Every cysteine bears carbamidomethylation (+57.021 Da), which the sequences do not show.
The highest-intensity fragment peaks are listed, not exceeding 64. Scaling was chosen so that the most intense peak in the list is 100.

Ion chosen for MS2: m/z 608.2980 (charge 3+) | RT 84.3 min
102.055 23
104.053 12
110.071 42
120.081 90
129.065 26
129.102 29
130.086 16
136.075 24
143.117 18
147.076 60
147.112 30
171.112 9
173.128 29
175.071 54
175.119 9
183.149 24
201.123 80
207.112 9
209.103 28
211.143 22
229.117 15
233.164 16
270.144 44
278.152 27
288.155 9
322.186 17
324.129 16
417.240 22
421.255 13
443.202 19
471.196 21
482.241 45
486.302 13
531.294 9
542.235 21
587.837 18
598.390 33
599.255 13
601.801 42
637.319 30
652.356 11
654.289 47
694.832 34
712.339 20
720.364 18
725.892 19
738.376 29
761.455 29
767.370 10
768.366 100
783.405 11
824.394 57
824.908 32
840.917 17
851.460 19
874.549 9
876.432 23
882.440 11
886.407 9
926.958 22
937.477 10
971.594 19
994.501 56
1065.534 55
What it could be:
* SSIFDAHAGIGLGDGFMK [0.99]
Modified residues: none
Theoretical neutral mass: 1821.8720 Da
Precursor error: +0.1 ppm
Share of listed intensity explained: 67%
Cleavages seen: 14 of 17
Observed mass: 1821.872 Da
Peak identities:
104.053,immonium M
110.071,immonium H
120.081,immonium F
129.065,internal AG
129.102,y1-18
130.086,y1-17
143.117,internal GI-28
147.076,a2
147.112,y1
171.112,internal GI
173.128,internal SI-28
175.071,b2
201.123,internal SI
209.103,internal AH
270.144,b3-18
278.152,y2
288.155,b3
324.129,internal DAH
471.196,internal FDAH
482.241,y4
601.801,y12^2+
637.319,y13^2+
654.289,y6
694.832,y14^2+
767.370,y7
768.366,y15^2+
824.394,y8
824.908,y16^2+
886.407,b9
937.477,y9
994.501,y10
1065.534,y11

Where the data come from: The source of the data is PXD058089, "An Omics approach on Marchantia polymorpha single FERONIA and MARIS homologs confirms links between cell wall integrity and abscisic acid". Organism of origin: Marchantia polymorpha. Experimental condition: run type: fraction series; material: thallus with rhizoids; pooled conditions: Tak-1, Tak-2, Mpfer-1, Mpmri-1; extract: strong cation exchange fractionation; fraction: SCX fraction 8. Protease for the digest: trypsin. The instrument was Q Exactive Plus, and the fragmentation method was HCD.